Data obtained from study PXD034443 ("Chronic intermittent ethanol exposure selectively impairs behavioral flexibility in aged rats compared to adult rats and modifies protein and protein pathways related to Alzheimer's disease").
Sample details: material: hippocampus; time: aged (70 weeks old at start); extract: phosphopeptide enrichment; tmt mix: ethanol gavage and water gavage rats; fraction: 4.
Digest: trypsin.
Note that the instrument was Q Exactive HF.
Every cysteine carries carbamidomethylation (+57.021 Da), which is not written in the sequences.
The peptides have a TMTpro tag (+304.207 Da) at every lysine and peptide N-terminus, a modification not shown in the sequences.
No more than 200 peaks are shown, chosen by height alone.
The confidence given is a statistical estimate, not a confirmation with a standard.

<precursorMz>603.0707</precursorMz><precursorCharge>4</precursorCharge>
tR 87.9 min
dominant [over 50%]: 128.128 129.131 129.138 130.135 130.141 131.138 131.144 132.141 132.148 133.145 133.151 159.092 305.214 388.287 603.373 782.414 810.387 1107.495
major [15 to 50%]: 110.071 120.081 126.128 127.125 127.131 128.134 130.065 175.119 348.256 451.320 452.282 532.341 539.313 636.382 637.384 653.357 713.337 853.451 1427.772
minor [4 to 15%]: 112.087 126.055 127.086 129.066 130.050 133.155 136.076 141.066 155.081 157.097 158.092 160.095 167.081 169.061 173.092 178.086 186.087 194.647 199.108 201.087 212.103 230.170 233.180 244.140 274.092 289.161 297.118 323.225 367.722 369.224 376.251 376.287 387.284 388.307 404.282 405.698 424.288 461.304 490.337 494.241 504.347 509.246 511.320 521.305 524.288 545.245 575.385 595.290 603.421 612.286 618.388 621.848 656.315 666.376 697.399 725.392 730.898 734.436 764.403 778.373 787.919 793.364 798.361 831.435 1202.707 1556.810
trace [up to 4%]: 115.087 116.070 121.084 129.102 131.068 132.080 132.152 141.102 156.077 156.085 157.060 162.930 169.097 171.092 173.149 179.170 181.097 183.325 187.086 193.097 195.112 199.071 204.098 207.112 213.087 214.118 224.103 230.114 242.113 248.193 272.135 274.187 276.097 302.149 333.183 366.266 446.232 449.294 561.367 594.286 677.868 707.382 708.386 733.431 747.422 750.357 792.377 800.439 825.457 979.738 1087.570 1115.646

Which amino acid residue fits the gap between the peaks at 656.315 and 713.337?
It works out to 57.022, which fits glycine (G) (residue mass 57.021).

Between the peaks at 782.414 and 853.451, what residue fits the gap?
Measured gap 71.037 versus residue mass 71.037: a match to alanine (A).

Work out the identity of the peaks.
immonium R-17: 112.087
immonium F: 120.081
immonium F 13C: 121.084
reporter: 126.128
int PG-28: 127.086
reporter: 127.125
reporter: 127.131
reporter: 128.128
reporter: 128.134
int GA: 129.066
reporter: 129.131
reporter: 129.138
reporter: 130.135
reporter: 130.141
reporter: 131.138
reporter: 131.144
reporter: 132.141
reporter: 132.148
reporter: 132.152
reporter: 133.145
reporter: 133.151
reporter: 133.155
immonium Y: 136.076
int PG: 155.081
int PG 13C: 156.085
y1-17: 158.092
immonium W: 159.092
immonium W 13C: 160.095
int AE-28: 173.092
y1: 175.119
int GQ: 186.087
int AE: 201.087
y3-17: 272.135
y3: 289.161
int PGF: 302.149
cleaved tag: 305.214
y8(2+): 405.698
a1: 424.288
b1: 452.282
y5: 509.246
a2: 511.320
b2-18: 521.305
b2: 539.313
int QK: 561.367
int GQK: 618.388
y9(2+): 621.848
y6: 656.315
a3: 697.399
b3-18: 707.382
y7: 713.337
b3: 725.392
b4-18: 764.403
b4: 782.414
y8-17: 793.364
b9(2+): 800.439
y8: 810.387
a5: 825.457
b5: 853.451
y11: 1427.772
y12: 1556.810

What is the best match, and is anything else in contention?
FSWGAEGQKPGFGYGGR (prob. 0.99)

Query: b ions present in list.
b1, b2, b3, b4, b5 and b9.